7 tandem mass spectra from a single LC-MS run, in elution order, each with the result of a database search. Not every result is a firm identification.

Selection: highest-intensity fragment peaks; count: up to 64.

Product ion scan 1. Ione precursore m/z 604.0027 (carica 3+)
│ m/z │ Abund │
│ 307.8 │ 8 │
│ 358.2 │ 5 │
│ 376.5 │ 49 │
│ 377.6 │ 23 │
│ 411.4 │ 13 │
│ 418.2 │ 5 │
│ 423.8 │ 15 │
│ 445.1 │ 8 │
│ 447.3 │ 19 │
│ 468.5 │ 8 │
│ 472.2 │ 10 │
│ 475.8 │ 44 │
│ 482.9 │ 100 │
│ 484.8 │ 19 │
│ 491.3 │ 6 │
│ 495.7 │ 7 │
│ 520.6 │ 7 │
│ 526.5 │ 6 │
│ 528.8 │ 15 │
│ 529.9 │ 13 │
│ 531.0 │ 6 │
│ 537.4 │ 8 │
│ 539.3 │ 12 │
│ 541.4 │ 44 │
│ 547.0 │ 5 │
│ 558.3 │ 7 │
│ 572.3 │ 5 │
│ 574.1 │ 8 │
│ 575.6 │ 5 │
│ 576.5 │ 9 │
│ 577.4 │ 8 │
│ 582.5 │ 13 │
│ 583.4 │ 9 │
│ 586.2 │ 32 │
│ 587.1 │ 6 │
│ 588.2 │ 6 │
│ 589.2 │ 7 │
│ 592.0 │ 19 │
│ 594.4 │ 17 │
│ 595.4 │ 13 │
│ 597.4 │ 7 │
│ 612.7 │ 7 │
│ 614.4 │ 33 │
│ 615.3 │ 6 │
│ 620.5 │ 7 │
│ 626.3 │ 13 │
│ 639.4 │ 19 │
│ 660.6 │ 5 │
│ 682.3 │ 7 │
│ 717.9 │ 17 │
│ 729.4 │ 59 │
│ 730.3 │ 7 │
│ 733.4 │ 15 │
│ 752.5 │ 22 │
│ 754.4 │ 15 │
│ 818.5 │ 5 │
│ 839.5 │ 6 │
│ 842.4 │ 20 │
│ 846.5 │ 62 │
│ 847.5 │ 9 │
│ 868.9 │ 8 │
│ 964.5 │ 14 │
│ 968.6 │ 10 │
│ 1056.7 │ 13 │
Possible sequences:
1. [TMT6plex]-QPAIISQ[Deamidated]LDPVNER: firm
Molecular formula: C76[13C]4H133N20[15N]O26
Annotation:
| m/z | ion |
|---|---|
| 418.2 | y3 |
| 614.4 | y5 |
| 307.8 | y5²⁺ |
| 729.4 | y6 |
| 842.4 | y7 |
| 586.2 | y10²⁺ |
| 358.2 | b1 |
| 526.5 | b3 |
| 639.4 | b4 |
| 752.5 | b5 |
| 839.5 | b6 |
| 968.6 | b7 |
| 484.8 | b7²⁺ |
| 541.4 | b8²⁺ |
| 818.5 | b13²⁺ |
| 597.4 | y5-NH3 |
| 717.9 | y13-H2O²⁺ |
| 475.8 | b7-H2O²⁺ |
| 615.3 | y5+i |
| 730.3 | y6+i |

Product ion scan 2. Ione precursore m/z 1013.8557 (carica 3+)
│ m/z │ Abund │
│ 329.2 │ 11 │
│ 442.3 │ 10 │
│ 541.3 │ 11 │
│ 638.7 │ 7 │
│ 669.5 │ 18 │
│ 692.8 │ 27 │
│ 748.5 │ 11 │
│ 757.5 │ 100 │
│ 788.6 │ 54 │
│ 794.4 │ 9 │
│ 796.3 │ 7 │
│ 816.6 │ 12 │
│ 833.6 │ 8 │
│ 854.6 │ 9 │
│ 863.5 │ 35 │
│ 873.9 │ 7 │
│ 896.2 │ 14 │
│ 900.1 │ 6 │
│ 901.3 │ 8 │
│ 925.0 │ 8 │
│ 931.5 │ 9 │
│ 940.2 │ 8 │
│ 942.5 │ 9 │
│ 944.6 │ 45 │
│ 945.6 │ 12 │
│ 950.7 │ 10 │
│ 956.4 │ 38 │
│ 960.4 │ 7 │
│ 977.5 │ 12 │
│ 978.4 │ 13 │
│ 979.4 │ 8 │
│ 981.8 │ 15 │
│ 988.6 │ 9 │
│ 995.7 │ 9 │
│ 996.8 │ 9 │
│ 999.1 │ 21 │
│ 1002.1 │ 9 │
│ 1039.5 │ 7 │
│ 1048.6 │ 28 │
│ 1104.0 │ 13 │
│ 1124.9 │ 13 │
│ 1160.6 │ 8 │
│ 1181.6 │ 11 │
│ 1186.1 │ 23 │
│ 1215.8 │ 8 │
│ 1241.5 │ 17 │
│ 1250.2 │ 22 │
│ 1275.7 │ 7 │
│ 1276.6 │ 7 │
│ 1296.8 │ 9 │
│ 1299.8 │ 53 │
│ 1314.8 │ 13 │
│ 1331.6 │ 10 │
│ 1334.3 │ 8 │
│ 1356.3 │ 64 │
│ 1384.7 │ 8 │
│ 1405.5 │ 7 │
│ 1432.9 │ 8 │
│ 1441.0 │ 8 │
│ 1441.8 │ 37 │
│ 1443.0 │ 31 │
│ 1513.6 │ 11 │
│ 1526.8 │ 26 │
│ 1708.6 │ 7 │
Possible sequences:
1. [TMT6plex]-VIVQFQPSSVPDEWGTTQD[Dehydrated]GQTRPR: speculative
2. [TMT6plex]-VIVQFQPSSVPDEWGTTQDGQT[Dehydrated]RPR: speculative
3. [TMT6plex]-VIVQFQPSSVPDEWGTT[Dehydrated]QDGQTRPR: speculative
4. [TMT6plex]-VIVQFQPSSVPDEWGT[Dehydrated]TQDGQTRPR: speculative
Same sequence; the site is what is uncertain.
Annotation under the best match:
| m/z | ion |
|---|---|
| 1384.7 | y12 |
| 692.8 | y12²⁺ |
| 1513.6 | y13 |
| 757.5 | y13²⁺ |
| 863.5 | y15²⁺ |
| 956.4 | y17²⁺ |
| 1048.6 | y19²⁺ |
| 1186.1 | y21²⁺ |
| 1250.2 | y22²⁺ |
| 1299.8 | y23²⁺ |
| 1356.3 | y24²⁺ |
| 329.2 | b1 |
| 442.3 | b2 |
| 541.3 | b3 |
| 669.5 | b4 |
| 816.6 | b5 |
| 944.6 | b6 |
| 1215.8 | b9 |
| 1314.8 | b10 |
| 1526.8 | b12 |
| 794.4 | y7-NH3 |
| 1181.6 | y11-NH3 |
| 748.5 | y13-H2O²⁺ |
| 854.6 | y15-H2O²⁺ |
| 1039.5 | y19-H2O²⁺ |
| 1296.8 | b10-H2O |
| 1104.0 | y20-NH3²⁺ or y20-H2O²⁺ |
| 945.6 | b6+i |

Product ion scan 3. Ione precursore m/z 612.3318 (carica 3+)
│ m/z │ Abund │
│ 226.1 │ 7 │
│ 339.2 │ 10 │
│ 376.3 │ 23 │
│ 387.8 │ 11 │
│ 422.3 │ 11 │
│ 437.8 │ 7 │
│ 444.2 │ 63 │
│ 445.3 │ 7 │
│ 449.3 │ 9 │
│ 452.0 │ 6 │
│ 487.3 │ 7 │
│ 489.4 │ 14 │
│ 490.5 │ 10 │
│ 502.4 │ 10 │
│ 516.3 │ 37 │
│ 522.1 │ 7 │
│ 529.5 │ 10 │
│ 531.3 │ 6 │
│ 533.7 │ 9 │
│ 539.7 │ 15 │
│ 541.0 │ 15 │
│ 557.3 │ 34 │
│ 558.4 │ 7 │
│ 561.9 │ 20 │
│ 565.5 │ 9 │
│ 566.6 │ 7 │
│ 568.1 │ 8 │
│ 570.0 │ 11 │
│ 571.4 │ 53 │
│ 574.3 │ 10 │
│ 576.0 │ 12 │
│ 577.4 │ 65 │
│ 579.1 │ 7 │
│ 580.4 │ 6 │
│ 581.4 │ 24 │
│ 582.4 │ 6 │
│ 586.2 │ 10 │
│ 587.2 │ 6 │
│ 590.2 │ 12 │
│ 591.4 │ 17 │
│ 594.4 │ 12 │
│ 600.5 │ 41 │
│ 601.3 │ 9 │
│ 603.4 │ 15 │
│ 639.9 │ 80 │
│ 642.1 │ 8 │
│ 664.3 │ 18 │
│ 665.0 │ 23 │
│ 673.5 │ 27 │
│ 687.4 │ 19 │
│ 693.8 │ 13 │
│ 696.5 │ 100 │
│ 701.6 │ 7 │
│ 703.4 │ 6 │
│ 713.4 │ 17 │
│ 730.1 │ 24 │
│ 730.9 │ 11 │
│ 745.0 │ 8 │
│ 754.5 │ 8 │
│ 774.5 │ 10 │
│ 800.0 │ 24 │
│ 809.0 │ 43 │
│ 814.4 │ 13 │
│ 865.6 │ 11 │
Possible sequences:
1. [TMT6plex]-TSGVVTSC[Carbamidomethyl]TGVLPQLS: good
Molecular formula: C75[13C]4H136N19[15N]O27S
Annotation:
| m/z | ion |
|---|---|
| 444.2 | y4 |
| 557.3 | y5 |
| 713.4 | y7 |
| 814.4 | y8 |
| 574.3 | b4 |
| 673.5 | b5 |
| 774.5 | b6 |
| 561.9 | b9²⁺ |
| 590.2 | b10²⁺ |
| 639.9 | b11²⁺ |
| 696.5 | b12²⁺ |
| 745.0 | b13²⁺ |
| 809.0 | b14²⁺ |
| 865.6 | b15²⁺ |
| 445.3 | y4+i |
| 558.4 | y5+i |

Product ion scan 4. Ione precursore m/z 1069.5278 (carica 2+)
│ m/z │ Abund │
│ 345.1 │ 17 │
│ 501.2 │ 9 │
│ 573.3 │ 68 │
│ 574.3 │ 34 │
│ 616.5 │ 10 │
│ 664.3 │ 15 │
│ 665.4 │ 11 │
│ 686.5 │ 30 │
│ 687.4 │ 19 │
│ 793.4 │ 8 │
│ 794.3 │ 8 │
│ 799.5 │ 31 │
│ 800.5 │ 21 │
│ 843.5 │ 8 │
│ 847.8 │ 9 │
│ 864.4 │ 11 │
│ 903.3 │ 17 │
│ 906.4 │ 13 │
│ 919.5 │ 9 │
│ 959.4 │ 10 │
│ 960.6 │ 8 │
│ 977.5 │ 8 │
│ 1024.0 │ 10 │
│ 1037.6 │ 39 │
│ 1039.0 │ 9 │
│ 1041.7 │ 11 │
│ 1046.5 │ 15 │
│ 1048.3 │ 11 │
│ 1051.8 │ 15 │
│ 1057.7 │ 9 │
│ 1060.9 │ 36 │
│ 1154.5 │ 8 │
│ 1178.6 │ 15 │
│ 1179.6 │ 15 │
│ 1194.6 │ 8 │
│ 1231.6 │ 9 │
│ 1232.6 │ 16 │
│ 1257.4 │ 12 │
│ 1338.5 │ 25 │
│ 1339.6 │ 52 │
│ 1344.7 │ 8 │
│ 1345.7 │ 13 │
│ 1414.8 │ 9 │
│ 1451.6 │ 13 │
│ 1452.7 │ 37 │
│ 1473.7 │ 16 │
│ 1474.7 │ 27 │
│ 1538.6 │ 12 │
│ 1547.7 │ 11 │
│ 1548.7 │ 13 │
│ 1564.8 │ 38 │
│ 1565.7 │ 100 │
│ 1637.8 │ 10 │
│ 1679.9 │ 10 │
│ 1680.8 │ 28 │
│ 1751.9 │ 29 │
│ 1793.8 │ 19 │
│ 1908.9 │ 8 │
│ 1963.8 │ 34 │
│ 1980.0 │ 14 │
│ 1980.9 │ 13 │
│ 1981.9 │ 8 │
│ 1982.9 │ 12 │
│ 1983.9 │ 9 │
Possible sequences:
1. [TMT6plex]-DIDLIC[Carbamidomethyl]SN[Deamidated]ALEYNPDR: good
2. [TMT6plex]-DIDLIC[Carbamidomethyl]SNALEYNPDR via the M+1 peak: speculative
Either deamidation, or the instrument picked a heavier isotope.
Molecular formula: C88[13C]4H145N22[15N]O33S
Annotation under the best match:
| m/z | ion |
|---|---|
| 501.2 | y4 |
| 664.3 | y5 |
| 793.4 | y6 |
| 906.4 | y7 |
| 977.5 | y8 |
| 1339.6 | y11 |
| 1452.7 | y12 |
| 1565.7 | y13 |
| 1680.8 | y14 |
| 1793.8 | y15 |
| 345.1 | b1 |
| 573.3 | b3 |
| 686.5 | b4 |
| 799.5 | b5 |
| 1046.5 | b7 |
| 1232.6 | b9 |
| 1345.7 | b10 |
| 1474.7 | b11 |
| 1637.8 | b12 |
| 1751.9 | b13 |
| 1963.8 | b15 |
| 1547.7 | y13-H2O |
| 1548.7 | y13-NH3 |
| 959.4 | b6 or y8-H2O |
| 1060.9 | precursor-H2O²⁺ |
| 574.3 | b3+i |
| 800.5 | b5+i |

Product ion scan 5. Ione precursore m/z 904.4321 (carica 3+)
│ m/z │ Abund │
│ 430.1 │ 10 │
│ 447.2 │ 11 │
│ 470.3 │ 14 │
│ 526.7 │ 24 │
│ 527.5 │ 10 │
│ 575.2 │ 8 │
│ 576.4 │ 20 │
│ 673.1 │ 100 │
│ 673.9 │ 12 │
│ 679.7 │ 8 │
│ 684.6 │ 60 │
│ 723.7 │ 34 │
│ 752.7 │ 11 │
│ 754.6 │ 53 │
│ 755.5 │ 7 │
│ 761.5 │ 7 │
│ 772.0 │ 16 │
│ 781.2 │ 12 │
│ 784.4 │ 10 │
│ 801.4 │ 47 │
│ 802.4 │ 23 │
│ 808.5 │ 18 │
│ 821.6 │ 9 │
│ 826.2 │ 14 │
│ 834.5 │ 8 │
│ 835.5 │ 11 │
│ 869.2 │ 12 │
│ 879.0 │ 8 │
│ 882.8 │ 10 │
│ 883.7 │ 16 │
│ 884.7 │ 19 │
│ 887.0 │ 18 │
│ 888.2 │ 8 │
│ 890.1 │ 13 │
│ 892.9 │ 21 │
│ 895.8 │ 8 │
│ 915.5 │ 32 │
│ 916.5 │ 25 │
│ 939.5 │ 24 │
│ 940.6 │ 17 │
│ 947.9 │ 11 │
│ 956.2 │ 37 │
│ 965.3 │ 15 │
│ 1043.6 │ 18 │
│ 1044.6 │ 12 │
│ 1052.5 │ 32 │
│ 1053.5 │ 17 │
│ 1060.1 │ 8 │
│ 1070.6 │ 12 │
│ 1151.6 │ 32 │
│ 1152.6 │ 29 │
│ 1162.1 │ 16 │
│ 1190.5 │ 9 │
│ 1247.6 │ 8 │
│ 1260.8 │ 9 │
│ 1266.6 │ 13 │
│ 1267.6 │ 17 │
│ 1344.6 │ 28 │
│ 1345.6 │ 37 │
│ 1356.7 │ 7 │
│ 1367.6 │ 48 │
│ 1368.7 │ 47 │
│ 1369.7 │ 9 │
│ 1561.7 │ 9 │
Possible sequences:
1. [TMT6plex]-SLC[Carbamidomethyl]SMMIVDTPGFQNPEQGGSAR: firm
Molecular formula: C110[13C]4H184N31[15N]O38S3
Annotation:
| m/z | ion |
|---|---|
| 447.2 | y5 |
| 575.2 | y6 |
| 801.4 | y8 |
| 915.5 | y9 |
| 1043.6 | y10 |
| 1190.5 | y11 |
| 1247.6 | y12 |
| 1344.6 | y13 |
| 673.1 | y13²⁺ |
| 723.7 | y14²⁺ |
| 781.2 | y15²⁺ |
| 887.0 | y17²⁺ |
| 808.5 | b5 |
| 939.5 | b6 |
| 1052.5 | b7 |
| 1151.6 | b8 |
| 576.4 | b8²⁺ |
| 1266.6 | b9 |
| 1367.6 | b10 |
| 684.6 | b10²⁺ |
| 761.5 | b12²⁺ |
| 956.2 | b15²⁺ |
| 784.4 | y8-NH3 |
| 772.0 | y15-H2O²⁺ |
| 890.1 | b14-H2O²⁺ |
| 1060.1 | b17-H2O²⁺ |
| 802.4 | y8+i |
| 940.6 | b6+i |
| 1044.6 | y10+i |
| 1053.5 | b7+i |
| 1152.6 | b8+i |
| 1368.7 | b10+i |

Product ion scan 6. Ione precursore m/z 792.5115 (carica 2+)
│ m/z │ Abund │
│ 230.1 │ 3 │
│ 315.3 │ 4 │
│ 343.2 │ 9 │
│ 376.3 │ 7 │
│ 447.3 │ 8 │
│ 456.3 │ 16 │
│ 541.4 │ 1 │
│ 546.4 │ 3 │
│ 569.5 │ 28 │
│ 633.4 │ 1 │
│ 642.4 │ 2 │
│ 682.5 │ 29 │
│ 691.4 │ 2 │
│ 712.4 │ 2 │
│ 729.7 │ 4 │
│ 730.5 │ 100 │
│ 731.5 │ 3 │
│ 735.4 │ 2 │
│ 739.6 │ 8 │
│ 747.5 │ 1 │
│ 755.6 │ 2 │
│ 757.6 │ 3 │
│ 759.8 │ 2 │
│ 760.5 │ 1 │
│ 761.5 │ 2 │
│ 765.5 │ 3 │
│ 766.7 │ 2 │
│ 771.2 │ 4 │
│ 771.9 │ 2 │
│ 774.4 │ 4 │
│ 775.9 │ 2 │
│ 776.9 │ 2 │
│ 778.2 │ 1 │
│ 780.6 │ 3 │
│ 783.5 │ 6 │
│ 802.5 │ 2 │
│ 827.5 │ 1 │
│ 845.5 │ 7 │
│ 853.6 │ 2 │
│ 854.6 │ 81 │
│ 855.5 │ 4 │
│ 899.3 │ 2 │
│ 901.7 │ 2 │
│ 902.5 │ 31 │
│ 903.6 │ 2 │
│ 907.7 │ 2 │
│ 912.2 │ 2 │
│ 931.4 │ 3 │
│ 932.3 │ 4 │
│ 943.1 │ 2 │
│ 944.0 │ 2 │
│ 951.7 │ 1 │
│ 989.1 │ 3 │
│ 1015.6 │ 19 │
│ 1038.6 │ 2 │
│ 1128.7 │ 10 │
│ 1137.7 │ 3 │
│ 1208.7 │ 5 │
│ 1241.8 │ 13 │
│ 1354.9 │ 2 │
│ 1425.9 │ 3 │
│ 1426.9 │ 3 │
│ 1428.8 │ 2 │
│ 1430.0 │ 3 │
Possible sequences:
1. [TMT6plex]-ILLIGDPSVAK[TMT6plex]: firm
Molecular formula: C68[13C]8H132N14[15N]2O19
Annotation:
| m/z | ion |
|---|---|
| 376.3 | y1 |
| 447.3 | y2 |
| 546.4 | y3 |
| 633.4 | y4 |
| 730.5 | y5 |
| 845.5 | y6 |
| 902.5 | y7 |
| 1015.6 | y8 |
| 1128.7 | y9 |
| 1241.8 | y10 |
| 343.2 | b1 |
| 456.3 | b2 |
| 569.5 | b3 |
| 682.5 | b4 |
| 739.6 | b5 |
| 854.6 | b6 |
| 951.7 | b7 |
| 1038.6 | b8 |
| 1137.7 | b9 |
| 1208.7 | b10 |
| 712.4 | y5-H2O |
| 827.5 | y6-H2O |
| 315.3 | a1 |
| 541.4 | a3 |
| 783.5 | precursor-H2O²⁺ |
| 731.5 | y5+i |
| 855.5 | b6+i |
| 903.6 | y7+i |

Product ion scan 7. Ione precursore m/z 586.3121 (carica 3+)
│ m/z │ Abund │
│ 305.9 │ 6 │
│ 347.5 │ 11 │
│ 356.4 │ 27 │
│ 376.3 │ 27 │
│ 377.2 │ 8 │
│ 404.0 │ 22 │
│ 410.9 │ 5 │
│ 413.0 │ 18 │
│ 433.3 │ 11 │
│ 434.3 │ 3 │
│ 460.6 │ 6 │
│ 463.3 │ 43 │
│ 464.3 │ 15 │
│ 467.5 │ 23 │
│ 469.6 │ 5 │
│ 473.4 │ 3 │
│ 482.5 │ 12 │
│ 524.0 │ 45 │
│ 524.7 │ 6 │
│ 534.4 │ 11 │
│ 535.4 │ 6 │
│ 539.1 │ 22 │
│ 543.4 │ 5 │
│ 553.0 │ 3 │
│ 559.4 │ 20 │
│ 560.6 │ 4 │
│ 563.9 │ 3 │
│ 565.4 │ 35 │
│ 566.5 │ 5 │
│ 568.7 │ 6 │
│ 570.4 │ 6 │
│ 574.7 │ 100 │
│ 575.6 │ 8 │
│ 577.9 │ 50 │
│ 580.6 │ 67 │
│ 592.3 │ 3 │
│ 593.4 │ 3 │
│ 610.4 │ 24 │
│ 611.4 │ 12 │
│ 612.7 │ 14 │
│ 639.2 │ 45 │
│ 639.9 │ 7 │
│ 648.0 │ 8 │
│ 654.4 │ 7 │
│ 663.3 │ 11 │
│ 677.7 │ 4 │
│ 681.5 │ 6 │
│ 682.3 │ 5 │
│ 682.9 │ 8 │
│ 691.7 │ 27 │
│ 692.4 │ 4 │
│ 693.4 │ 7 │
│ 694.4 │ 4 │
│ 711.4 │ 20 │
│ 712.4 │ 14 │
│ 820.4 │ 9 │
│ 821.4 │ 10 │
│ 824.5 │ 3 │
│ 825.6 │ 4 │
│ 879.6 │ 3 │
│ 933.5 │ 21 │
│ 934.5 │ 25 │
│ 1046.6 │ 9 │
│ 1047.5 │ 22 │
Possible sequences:
1. [TMT6plex]-GW[Dioxidation]DEALLTM[Oxidation]SK[TMT6plex]: fair
Annotation:
| m/z | ion |
|---|---|
| 376.3 | y1 |
| 463.3 | y2 |
| 610.4 | y3 |
| 711.4 | y4 |
| 356.4 | y4²⁺ |
| 824.5 | y5 |
| 413.0 | y5²⁺ |
| 820.4 | b5 |
| 933.5 | b6 |
| 467.5 | b6²⁺ |
| 1046.6 | b7 |
| 524.0 | b7²⁺ |
| 574.7 | b8²⁺ |
| 691.7 | b10²⁺ |
| 593.4 | y3-NH3 |
| 693.4 | y4-H2O |
| 404.0 | y5-H2O²⁺ |
| 565.4 | b8-H2O²⁺ |
| 580.6 | precursor-H2O³⁺ |
| 377.2 | y1+i |
| 464.3 | y2+i |
| 611.4 | y3+i |

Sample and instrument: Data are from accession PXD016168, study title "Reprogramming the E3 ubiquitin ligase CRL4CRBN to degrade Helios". Biological source: Homo sapiens. Sample conditions: run type: fraction series; strain: Jurkat; material: cells; health: T-cell acute lymphoblastic leukemia cell line; time: 4 hours; tmt channels: vehicle (DMSO) x3, ALV1 1 µM, ALV2 1 µM; fraction: 7. Digestion enzyme: trypsin. Instrument: Orbitrap Fusion Lumos; fragmentation: CID. MS2 resolution: low (0.5 m/z tolerance).